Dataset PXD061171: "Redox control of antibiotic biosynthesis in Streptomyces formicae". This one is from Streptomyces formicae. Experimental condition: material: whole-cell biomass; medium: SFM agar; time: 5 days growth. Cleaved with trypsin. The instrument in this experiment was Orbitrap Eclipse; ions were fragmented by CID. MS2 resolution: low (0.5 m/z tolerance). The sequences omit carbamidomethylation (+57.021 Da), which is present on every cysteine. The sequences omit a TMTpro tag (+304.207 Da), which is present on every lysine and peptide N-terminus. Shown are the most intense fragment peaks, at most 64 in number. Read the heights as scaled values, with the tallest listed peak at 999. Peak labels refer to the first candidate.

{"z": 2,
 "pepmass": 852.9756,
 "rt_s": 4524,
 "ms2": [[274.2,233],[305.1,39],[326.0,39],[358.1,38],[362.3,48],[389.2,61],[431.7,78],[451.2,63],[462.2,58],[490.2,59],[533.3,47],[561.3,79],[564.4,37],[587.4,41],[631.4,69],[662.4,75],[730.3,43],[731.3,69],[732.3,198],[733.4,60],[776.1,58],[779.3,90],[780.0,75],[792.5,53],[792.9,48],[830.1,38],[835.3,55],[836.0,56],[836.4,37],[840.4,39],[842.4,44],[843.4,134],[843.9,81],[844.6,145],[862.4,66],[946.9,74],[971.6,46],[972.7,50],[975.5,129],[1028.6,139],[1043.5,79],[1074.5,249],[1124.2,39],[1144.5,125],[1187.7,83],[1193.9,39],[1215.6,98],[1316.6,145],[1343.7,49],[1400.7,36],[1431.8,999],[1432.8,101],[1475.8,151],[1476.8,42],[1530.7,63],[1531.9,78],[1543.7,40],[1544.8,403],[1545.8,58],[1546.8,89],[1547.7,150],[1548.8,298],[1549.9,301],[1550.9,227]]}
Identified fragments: y2 +VR at 274.2, y3 +D at 389.2, y5 +LE at 631.4, y6 +V at 730.3, y7 +L at 843.4, y9 +AE at 1043.5, y10 +T at 1144.5, y11 +A at 1215.6, y12 +Q at 1343.7, b1 +G at 362.3, b2 +Q at 490.2, b3 +A at 561.3, b4 +T at 662.4, b5 +A at 733.4, b6 +E at 862.4, b7 +L at 975.5, b8 +V at 1074.5, b9 +L at 1187.7, b10 +E at 1316.6, b11 +D at 1431.8, b12 +V at 1530.7, a2 at 462.2, a3 at 533.3, p-H2O²⁺ at 843.9, b11 isotope at 1432.8
Matches: {"GQATAELVLEDVR": 0.99}
Formula: C67[13C]7H126N18[15N]2O25 | Calculated monoisotopic mass: 1703.9379 Da | Intensity explained: 47% | Cleavages seen: 12 of 12 | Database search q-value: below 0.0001 | Taxon: Streptomyces formicae | Residues whose order the peaks leave open: none